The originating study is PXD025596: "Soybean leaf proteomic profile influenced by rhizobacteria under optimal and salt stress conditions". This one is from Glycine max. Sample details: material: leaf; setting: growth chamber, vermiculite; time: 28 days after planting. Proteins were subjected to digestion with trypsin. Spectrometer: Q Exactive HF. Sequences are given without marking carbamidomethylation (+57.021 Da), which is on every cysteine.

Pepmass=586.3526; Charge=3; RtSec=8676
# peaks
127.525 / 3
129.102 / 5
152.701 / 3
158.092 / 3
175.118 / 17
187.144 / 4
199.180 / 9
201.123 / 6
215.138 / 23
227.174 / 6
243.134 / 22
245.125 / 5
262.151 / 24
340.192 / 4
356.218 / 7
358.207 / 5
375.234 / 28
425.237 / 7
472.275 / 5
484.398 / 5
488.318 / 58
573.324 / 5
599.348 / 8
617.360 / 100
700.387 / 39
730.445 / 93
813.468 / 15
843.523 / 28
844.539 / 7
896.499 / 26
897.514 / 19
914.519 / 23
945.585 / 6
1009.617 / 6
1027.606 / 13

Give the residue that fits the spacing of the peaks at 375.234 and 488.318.
The gap comes to 113.084. The residue that fits is leucine or isoleucine (L/I), residue mass 113.084.

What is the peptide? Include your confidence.
KETLIDLTIIEILSR (99%)

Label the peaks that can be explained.
158.092: y(1)-NH3
175.118: y(1)
187.144: internal TL-CO
199.180: internal LI-CO
201.123: internal LS
215.138: internal TL
227.174: internal LI
243.134: internal IE
245.125: y(2)-NH3
262.151: y(2)
356.218: internal IIE
358.207: y(3)-NH3
375.234: y(3)
472.275: b(4)
488.318: y(4)
599.348: y(5)-H2O
617.360: y(5)
700.387: b(6)
730.445: y(6)
813.468: b(7)
843.523: y(7)
896.499: b(8)-H2O
914.519: b(8)
1027.606: b(9)

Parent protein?
Lipoxygenase (LOC100803358, B3TDK9), residues 759 to 773 (not unique: other genes encoding it, 6).